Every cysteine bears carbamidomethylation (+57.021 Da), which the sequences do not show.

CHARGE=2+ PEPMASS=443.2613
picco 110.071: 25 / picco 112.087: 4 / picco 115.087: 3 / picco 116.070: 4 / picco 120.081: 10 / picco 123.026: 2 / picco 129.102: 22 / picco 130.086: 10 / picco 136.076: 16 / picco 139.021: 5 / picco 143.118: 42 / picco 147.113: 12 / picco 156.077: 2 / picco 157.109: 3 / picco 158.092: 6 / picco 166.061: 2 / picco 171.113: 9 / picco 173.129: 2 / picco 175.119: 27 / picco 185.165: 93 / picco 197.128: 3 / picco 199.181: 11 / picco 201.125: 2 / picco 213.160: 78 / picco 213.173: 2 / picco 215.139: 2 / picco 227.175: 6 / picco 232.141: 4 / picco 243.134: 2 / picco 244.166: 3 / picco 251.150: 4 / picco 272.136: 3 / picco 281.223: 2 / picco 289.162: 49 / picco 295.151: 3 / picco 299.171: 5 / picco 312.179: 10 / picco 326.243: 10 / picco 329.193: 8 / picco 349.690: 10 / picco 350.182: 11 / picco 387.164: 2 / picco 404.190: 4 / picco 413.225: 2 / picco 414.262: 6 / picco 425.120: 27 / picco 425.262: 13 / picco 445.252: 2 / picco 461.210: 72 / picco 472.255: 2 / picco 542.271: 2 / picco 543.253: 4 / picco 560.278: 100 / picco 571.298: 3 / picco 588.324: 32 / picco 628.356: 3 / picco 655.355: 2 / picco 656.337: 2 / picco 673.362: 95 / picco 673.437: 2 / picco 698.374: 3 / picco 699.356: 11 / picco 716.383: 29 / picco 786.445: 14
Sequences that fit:
1) VLIVGN[Deamidated]GGR [very strong]
Modifications: deamidation on N6
Precursor mass error: +0.1 ppm
Intensity explained: 61%
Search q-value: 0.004
Order not shown by the fragments: none
Fragment matches:
y1+ 175.119
y2+ 232.141
y3+ 289.162
y4+ 404.190
y5+ 461.210
y6+ 560.278
y7+ 673.362
y8+ 786.445
b2+ 213.160
b3+ 326.243
y1-H2O+ 157.109
y1-NH3+ 158.092
y3-NH3+ 272.136
y4-NH3+ 387.164
y6-NH3+ 543.253
y7-NH3+ 656.337
a2+ 185.165
internal LI-CO 199.181
internal LI 227.175
imm(R-NH3) 112.087

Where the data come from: The protease used was trypsin. Precursors were fragmented using HCD; instrument: Orbitrap Exploris 480.